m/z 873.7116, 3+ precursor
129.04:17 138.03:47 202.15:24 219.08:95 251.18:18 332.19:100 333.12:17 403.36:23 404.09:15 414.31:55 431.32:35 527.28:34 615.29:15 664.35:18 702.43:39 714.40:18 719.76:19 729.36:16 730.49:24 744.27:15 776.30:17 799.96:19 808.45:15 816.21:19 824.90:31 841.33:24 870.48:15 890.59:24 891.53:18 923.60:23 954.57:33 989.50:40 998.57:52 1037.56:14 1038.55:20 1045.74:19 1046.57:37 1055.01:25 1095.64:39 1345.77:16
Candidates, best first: no peptide assigned
Neutral mass: 2618.113 Da

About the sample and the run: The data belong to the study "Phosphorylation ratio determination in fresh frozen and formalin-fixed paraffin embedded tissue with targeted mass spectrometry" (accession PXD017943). The sample originates from Homo sapiens. Recorded for this sample: material: formalin-fixed paraffin-embedded brain tissue; clinical group: glioblastoma multiforme. Instrument = Orbitrap Fusion Lumos. MS2 resolution: low (0.5 m/z tolerance).